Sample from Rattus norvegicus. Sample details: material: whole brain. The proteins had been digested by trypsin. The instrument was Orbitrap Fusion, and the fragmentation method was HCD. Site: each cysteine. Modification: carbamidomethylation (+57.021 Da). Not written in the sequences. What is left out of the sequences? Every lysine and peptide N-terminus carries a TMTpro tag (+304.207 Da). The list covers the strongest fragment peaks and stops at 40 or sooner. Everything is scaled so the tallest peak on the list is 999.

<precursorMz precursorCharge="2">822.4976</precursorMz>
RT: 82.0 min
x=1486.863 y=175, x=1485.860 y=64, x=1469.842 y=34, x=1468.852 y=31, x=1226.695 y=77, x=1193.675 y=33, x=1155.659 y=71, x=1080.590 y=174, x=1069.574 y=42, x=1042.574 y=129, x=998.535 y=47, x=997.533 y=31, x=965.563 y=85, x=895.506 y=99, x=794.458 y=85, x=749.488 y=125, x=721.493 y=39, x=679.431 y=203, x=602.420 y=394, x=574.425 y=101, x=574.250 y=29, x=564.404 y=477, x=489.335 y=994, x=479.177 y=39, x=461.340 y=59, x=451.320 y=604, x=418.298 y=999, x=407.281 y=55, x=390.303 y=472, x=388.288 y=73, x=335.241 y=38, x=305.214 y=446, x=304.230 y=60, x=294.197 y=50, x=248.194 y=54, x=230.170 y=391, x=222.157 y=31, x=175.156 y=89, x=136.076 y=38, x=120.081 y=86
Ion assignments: 451.320 is y1, 564.404 is y2, 679.431 is y3, 794.458 is y4, 895.506 is y5, 1042.574 is y6, 1155.659 is y7, 1226.695 is y8, 418.298 is b1, 489.335 is b2, 602.420 is b3, 749.488 is b4, 965.563 is b6, 1080.590 is b7, 1193.675 is b8, 390.303 is a1, 461.340 is a2, 574.425 is a3, 721.493 is a4, 479.177 is int(FTDD), 120.081 is Imm-F, 305.214 is whole tag
Leading candidate: LAIFTDDIK
Probability correct: 0.99
Not ruled out: none
Modified residues: only the fixed ones
Calculated monoisotopic mass: 1642.9791 Da
Explained intensity: 81%
Bonds covered: 8 of 8
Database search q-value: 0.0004
Protein match: Syntaxin-1B (Stx1b, P61265)
Protein positions: 173-181
Neutral mass: 1642.981 Da